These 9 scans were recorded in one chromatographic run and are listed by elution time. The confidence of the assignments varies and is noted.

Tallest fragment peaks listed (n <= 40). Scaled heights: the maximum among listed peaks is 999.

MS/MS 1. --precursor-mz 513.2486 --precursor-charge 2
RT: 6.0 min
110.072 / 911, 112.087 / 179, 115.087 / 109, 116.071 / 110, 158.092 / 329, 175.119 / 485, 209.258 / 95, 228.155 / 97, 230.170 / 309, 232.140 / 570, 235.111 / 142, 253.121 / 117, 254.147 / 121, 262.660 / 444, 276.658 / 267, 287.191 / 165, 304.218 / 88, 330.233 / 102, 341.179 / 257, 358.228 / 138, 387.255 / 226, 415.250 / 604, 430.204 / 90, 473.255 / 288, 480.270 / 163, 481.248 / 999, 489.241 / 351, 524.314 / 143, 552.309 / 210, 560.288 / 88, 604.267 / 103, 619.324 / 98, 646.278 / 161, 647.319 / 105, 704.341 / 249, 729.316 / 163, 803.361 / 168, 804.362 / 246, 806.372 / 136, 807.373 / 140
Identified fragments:
175.119 → y1+
358.228 → b1+
473.255 → b2+
560.288 → b3+
647.319 → b4+
704.341 → b5+
158.092 → y1-NH3+
489.241 → y5-CH4SO+
604.267 → y6-CH4SO+
330.233 → a1+
619.324 → a4+
481.248 → precursor-CH4SO++
112.087 → R-NH3 immonium
230.170 → intact tag
Top candidate: (+229.16)-QDSSGM(+15.99)R (high, 85%) or something else (very low, 15%)
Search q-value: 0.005
Source protein: Pleckstrin homology domain-containing family A member 7 (PLEKHA7, Q6IQ23)
Residues: 174-180

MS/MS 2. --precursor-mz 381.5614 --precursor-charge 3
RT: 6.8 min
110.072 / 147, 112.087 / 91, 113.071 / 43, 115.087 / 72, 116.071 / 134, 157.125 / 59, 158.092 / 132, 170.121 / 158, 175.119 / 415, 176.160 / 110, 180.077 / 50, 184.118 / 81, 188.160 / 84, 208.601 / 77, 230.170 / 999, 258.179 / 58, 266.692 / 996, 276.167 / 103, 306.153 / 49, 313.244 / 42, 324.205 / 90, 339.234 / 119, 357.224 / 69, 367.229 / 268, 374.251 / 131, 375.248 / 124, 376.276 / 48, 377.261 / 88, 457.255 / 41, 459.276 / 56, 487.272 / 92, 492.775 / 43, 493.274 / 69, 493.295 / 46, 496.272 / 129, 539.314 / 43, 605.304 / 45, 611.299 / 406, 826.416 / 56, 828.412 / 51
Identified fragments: nothing assigned
Top candidate: none found

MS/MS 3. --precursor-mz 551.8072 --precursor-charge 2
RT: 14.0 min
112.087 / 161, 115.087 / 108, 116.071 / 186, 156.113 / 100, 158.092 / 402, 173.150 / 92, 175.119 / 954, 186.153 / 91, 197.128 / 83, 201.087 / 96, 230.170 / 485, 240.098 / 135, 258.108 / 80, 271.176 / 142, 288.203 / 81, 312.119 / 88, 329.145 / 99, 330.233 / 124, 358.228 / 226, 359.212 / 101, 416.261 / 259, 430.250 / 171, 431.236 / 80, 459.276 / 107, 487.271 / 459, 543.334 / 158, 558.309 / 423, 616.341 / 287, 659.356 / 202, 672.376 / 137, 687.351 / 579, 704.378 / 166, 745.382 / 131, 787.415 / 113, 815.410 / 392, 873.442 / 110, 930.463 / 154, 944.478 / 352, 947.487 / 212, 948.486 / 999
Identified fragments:
175.119 → y1+
288.203 → y2+
416.261 → y3+
616.341 → y5+
745.382 → y6+
358.228 → b1+
487.271 → b2+
558.309 → b3+
687.351 → b4+
815.410 → b5+
158.092 → y1-NH3+
271.176 → y2-NH3+
330.233 → a1+
459.276 → a2+
659.356 → a4+
787.415 → a5+
201.087 → EA internal
240.098 → EQ-H2O internal
258.108 → EQ internal
329.145 → AEQ internal
112.087 → R-NH3 immonium
230.170 → intact tag
Top candidate: (+229.16)-QEAEQLR (moderate, 80%) or something else (very low, 20%)

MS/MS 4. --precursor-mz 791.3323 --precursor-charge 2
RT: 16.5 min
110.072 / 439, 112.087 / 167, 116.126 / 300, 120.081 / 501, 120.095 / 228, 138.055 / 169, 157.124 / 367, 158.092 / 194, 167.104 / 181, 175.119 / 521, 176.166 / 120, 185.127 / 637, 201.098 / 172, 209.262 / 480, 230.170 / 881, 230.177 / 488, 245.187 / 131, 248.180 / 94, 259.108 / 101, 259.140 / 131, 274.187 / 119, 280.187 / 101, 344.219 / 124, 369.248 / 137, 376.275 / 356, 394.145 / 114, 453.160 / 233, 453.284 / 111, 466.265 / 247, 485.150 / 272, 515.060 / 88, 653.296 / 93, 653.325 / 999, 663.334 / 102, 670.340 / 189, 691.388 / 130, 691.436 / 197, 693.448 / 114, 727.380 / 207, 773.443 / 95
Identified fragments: nothing assigned
Top candidate: no reliable match

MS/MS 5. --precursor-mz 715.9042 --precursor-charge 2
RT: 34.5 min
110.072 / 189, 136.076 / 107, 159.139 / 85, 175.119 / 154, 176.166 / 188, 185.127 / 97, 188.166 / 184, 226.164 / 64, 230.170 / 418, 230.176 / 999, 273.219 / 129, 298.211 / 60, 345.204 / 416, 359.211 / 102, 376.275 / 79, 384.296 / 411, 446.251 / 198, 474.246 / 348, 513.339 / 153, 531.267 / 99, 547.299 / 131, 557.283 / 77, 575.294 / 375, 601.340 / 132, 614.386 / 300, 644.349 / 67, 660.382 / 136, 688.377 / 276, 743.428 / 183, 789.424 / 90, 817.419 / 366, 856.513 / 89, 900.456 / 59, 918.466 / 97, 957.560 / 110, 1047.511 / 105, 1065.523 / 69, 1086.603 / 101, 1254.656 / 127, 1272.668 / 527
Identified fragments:
175.119 → y1+
446.251 → y3+
575.294 → y4+
688.377 → y5+
531.267 → b2+
644.349 → b3+
743.428 → b4+
856.513 → b5+
557.283 → y4-H2O+
230.170 → intact tag
Top candidate: (+229.16)-WDLVLEDRR (low, 60%) or something else (low, 40%)

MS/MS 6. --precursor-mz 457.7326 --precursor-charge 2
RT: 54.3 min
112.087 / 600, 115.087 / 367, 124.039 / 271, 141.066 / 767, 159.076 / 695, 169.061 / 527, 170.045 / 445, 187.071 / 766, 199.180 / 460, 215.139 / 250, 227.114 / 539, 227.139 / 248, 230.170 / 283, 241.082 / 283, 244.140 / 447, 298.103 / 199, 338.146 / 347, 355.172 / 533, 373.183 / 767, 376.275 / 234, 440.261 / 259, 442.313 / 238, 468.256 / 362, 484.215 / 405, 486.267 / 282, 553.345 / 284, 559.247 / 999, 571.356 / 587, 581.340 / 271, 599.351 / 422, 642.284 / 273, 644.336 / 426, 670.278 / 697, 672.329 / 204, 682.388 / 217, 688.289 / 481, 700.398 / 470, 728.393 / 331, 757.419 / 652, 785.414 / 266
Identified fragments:
785.414 → y7+
241.082 → b2-H2O+
112.087 → R-NH3 immonium
Top candidate: (+42.01)-SELPGDVR (very low, 35%) or something else (moderate, 65%)

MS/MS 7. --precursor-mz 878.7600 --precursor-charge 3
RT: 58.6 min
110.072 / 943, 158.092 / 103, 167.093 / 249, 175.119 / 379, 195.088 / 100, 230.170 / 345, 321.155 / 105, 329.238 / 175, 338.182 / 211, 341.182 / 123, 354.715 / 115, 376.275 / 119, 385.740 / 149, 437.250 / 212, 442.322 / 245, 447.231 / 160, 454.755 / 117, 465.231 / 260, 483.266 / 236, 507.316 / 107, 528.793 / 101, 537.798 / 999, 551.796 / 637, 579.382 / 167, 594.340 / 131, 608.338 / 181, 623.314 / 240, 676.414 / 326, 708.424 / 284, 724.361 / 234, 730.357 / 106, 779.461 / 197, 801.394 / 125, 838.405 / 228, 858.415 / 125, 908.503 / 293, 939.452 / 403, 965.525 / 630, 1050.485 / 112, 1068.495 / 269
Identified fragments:
376.275 → y1+
507.316 → y2+
730.357 → b4+
801.394 → b5+
858.415 → b6+
230.170 → intact tag
Top candidate: (+229.16)-EENQAGPEATTSDPQDLDMK(+229.16) (moderate, 80%) or something else (very low, 20%)

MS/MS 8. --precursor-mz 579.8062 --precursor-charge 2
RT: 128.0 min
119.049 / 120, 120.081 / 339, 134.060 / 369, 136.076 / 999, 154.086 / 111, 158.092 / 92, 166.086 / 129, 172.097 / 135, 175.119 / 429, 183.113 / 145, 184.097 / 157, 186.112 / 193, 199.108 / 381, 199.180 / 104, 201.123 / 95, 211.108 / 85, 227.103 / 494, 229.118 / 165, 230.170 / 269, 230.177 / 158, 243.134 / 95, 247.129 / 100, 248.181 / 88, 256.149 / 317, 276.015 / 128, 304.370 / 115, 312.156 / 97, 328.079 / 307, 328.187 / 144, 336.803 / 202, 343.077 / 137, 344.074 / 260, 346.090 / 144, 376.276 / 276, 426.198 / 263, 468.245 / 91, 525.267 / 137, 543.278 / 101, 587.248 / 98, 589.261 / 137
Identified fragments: nothing assigned
Top candidate: no confident match

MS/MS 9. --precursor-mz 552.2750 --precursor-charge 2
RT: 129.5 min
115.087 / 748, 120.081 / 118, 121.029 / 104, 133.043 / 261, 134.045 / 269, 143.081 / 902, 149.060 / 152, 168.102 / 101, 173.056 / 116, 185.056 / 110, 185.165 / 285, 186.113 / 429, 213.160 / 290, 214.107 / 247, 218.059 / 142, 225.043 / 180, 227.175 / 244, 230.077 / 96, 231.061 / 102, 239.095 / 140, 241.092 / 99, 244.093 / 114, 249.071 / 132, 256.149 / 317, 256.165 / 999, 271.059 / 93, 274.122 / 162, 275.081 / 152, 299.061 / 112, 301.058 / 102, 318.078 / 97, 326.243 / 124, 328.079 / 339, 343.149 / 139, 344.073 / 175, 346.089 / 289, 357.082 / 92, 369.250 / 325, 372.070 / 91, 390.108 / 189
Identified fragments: nothing assigned
Top candidate: unknown

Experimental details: Source species: Homo sapiens. Human cells were infected with SARS-CoV-2 and their proteome and translatome were profiled at 2, 6, 10 and 24 hours after infection. Samples were multiplexed with TMT labelling, with a bridge channel of control sample, and the pooled multiplex was fractionated by high-pH reversed-phase chromatography. Proteins were digested with trypsin. Spectra from Q Exactive HF, fragmentation method HCD.